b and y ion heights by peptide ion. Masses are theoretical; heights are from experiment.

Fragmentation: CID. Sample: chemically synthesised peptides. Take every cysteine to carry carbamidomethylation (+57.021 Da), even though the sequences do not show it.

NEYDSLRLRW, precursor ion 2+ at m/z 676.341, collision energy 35
<205.097, 1.3> <y1>|<244.093, 5.2> <b2>|<361.198, 3.8> <y2>|<372.237, 1.7> <y5++>
<407.156, 9.5> <b3>|<415.753, 100.0> <y6++>|<439.704, 0.8> <b7++>|<473.267, 3.3> <y7++>
<474.282, 10.7> <y3>|<496.246, 0.3> <b8++>|<522.183, 4.4> <b4>|<554.799, 67.1> <y8++>
<574.296, 25.3> <b9++>|<609.215, 3.8> <b5>|<619.320, 4.4> <y9++>|<630.383, 2.0> <y4>
<722.299, 0.4> <b6>|<743.468, 1.1> <y5>|<830.500, 4.2> <y6>|<878.400, 5.9> <b7>
<945.526, 1.3> <y7>|<991.484, 3.7> <b8>|<1108.590, 0.7> <y8>|<1147.585, 0.5> <b9>

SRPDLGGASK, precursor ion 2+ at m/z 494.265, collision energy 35
<147.113, 2.6> <y1>|<210.116, 0.1> <y5++>|<234.145, 5.6> <y2>|<244.140, 7.3> <b2>
<285.156, 1.2> <b5++>|<305.182, 1.6> <y3>|<313.666, 2.1> <b6++>|<324.172, 0.3> <y7++>
<341.193, 0.7> <b3>|<342.177, 1.7> <b7++>|<362.203, 4.1> <y4>|<372.698, 4.8> <y8++>
<377.696, 1.9> <b8++>|<419.225, 3.2> <y5>|<421.212, 3.0> <b9++>|<450.749, 4.5> <y9++>
<456.220, 48.4> <b4>|<532.309, 100.0> <y6>|<569.304, 3.5> <b5>|<626.326, 16.5> <b6>
<683.347, 5.1> <b7>|<744.389, 19.2> <y8>|<754.384, 16.2> <b8>|<841.416, 14.5> <b9>
<900.490, 0.4> <y9>

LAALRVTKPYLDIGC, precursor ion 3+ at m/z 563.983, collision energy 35
<179.048, 10.0> <y1>|<185.128, 3.1> <b2>|<236.070, 14.9> <y2>|<256.166, 0.4> <b3>
<263.179, 0.1> <b5++>|<349.154, 4.3> <y3>|<363.237, 0.8> <b7++>|<369.250, 0.4> <b4>
<427.285, 2.1> <b8++>|<464.181, 2.0> <y4>|<483.242, 0.8> <y8++>|<525.351, 1.6> <b5>
<533.766, 0.6> <y9++>|<557.343, 1.2> <b10++>|<577.265, 0.4> <y5>|<583.300, 0.4> <y10++>
<613.885, 5.3> <b11++>|<624.419, 1.6> <b6>|<661.350, 1.7> <y11++>|<671.398, 19.9> <b12++>
<717.892, 2.5> <y12++>|<725.467, 11.7> <b7>|<727.940, 87.3> <b13++>|<740.328, 0.3> <y6>
<753.411, 62.3> <y13++>|<756.451, 100.0> <b14++>|<788.929, 7.8> <y14++>|<837.381, 1.9> <y7>
<853.562, 0.9> <b8>|<950.615, 0.1> <b9>|<965.476, 0.8> <y8>|<1066.524, 0.1> <y9>

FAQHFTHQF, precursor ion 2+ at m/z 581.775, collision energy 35
<166.086, 2.0> <y1>|<219.113, 3.0> <b2>|<294.145, 5.7> <y2>|<316.153, 1.6> <b5++>
<340.164, 4.2> <y5++>|<347.171, 3.0> <b3>|<431.204, 5.9> <y3>|<435.206, 28.4> <b7++>
<484.230, 7.8> <b4>|<499.236, 100.0> <b8++>|<508.241, 29.7> <y8++>|<532.251, 12.0> <y4>
<631.299, 5.6> <b5>|<679.320, 4.8> <y5>|<732.346, 4.2> <b6>|<816.379, 8.1> <y6>
<869.405, 15.9> <b7>|<944.437, 2.0> <y7>|<997.464, 1.3> <b8>|<1015.474, 0.4> <y8>

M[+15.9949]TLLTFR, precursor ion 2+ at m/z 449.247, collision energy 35
<175.119, 6.2> <y1>|<249.090, 60.2> <b2>|<322.187, 20.1> <y2>|<362.174, 40.4> <b3>
<375.729, 0.1> <y6++>|<423.235, 62.9> <y3>|<475.258, 18.8> <b4>|<536.319, 100.0> <y4>
<576.306, 5.7> <b5>|<649.403, 79.2> <y5>|<723.375, 3.1> <b6>|<750.451, 6.8> <y6>

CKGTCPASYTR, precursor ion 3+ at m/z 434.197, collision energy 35
<145.070, 0.3> <b2++>|<175.119, 7.5> <y1>|<220.119, 0.3> <y3++>|<224.105, 1.3> <b4++>
<263.635, 3.3> <y4++>|<276.167, 4.5> <y2>|<289.133, 1.1> <b2>|<304.120, 40.9> <b5++>
<346.154, 3.0> <b3>|<347.680, 74.1> <y6++>|<352.646, 9.7> <b6++>|<388.165, 62.2> <b7++>
<427.695, 100.0> <y7++>|<439.230, 6.0> <y3>|<447.202, 2.8> <b4>|<478.219, 1.0> <y8++>
<506.729, 2.0> <y9++>|<526.262, 53.2> <y4>|<563.736, 4.3> <b10++>|<597.299, 4.8> <y5>
<607.233, 27.4> <b5>|<694.352, 17.2> <y6>|<704.285, 1.2> <b6>|<775.323, 1.0> <b7>
<854.383, 0.1> <y7>|<862.355, 0.4> <b8>|<1025.418, 0.1> <b9>

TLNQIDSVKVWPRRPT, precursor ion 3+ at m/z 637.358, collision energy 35
<187.113, 3.4> <y3++>|<215.139, 2.5> <b2>|<217.118, 0.3> <y2>|<265.164, 0.1> <y4++>
<313.690, 0.4> <y5++>|<329.182, 0.9> <b3>|<373.219, 0.3> <y3>|<406.730, 2.0> <y6++>
<456.264, 1.3> <y7++>|<457.241, 3.4> <b4>|<500.277, 0.7> <b9++>|<520.312, 2.8> <y8++>
<529.320, 0.1> <y4>|<549.811, 1.0> <b10++>|<570.325, 3.5> <b5>|<613.362, 8.9> <y10++>
<626.373, 1.5> <y5>|<670.875, 23.2> <y11++>|<685.352, 1.0> <b6>|<691.377, 0.2> <b12++>
<727.417, 21.6> <y12++>|<769.428, 0.4> <b13++>|<772.384, 0.2> <b7>|<791.447, 24.5> <y13++>
<812.453, 0.3> <y6>|<847.478, 1.0> <b14++>|<848.468, 100.0> <y14++>|<871.452, 0.2> <b8>
<905.010, 0.9> <y15++>|<911.521, 0.8> <y7>|<999.547, 0.4> <b9>|<1039.616, 0.3> <y8>
<1098.615, 0.2> <b10>|<1225.716, 0.1> <y10>|<1284.695, 0.1> <b11>|<1453.827, 0.1> <y12>

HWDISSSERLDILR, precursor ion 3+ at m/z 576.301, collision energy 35
<175.119, 1.7> <y1>|<201.147, 1.0> <y3++>|<220.090, 0.5> <b3++>|<258.661, 0.2> <y4++>
<288.203, 1.6> <y2>|<315.203, 0.6> <y5++>|<320.148, 0.2> <b5++>|<324.146, 17.5> <b2>
<393.253, 2.5> <y6++>|<401.287, 15.0> <y3>|<407.180, 0.1> <b7++>|<439.172, 3.4> <b3>
<457.775, 0.7> <y7++>|<471.701, 0.1> <b8++>|<501.291, 1.5> <y8++>|<516.314, 1.7> <y4>
<544.807, 2.1> <y9++>|<549.752, 0.6> <b9++>|<552.257, 1.5> <b4>|<588.323, 3.9> <y10++>
<606.294, 0.6> <b10++>|<629.398, 1.2> <y5>|<639.289, 2.3> <b5>|<644.865, 27.6> <y11++>
<663.807, 15.7> <b11++>|<702.378, 81.2> <y12++>|<720.349, 3.9> <b12++>|<776.891, 3.2> <b13++>
<785.499, 1.2> <y6>|<795.418, 100.0> <y13++>|<914.542, 0.1> <y7>|<942.395, 0.8> <b8>
<1001.574, 0.2> <y8>|<1088.606, 0.1> <y9>|<1098.496, 0.1> <b9>|<1326.607, 0.2> <b11>

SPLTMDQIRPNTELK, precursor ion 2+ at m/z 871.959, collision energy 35
<260.197, 4.4> <y2>|<298.176, 9.3> <b3>|<389.239, 1.4> <y3>|<399.224, 7.2> <b4>
<429.246, 3.1> <y7++>|<490.287, 4.4> <y4>|<530.264, 3.5> <b5>|<549.817, 5.1> <y9++>
<570.298, 2.6> <b10++>|<604.330, 3.6> <y5>|<607.330, 10.3> <y10++>|<627.319, 100.0> <b11++>
<645.291, 22.0> <b6>|<672.851, 5.3> <y11++>|<677.843, 5.5> <b12++>|<701.383, 39.8> <y6>
<723.375, 27.6> <y12++>|<742.364, 23.1> <b13++>|<773.350, 10.6> <b7>|<779.917, 14.2> <y13++>
<798.906, 8.6> <b14++>|<828.443, 15.8> <y14++>|<857.484, 45.5> <y7>|<886.434, 6.3> <b8>
<970.568, 11.8> <y8>|<1042.535, 51.4> <b9>|<1098.627, 35.0> <y9>|<1139.588, 1.2> <b10>
<1213.654, 18.8> <y10>|<1253.631, 6.2> <b11>|<1344.694, 16.1> <y11>|<1354.678, 2.8> <b12>
<1445.742, 13.2> <y12>|<1483.721, 28.9> <b13>|<1558.826, 2.6> <y13>|<1596.805, 13.9> <b14>

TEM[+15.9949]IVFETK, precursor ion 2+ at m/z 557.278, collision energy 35
<231.098, 25.7> <b2>|<248.160, 14.8> <y2>|<312.174, 1.9> <y5++>|<377.203, 12.0> <y3>
<378.133, 17.7> <b3>|<442.233, 23.0> <y7++>|<491.217, 19.6> <b4>|<506.755, 7.4> <y8++>
<524.271, 50.1> <y4>|<590.285, 21.6> <b5>|<623.340, 42.5> <y5>|<736.424, 40.7> <y6>
<737.354, 24.9> <b6>|<866.396, 11.0> <b7>|<883.459, 100.0> <y7>|<967.444, 4.9> <b8>
<1012.502, 0.9> <y8>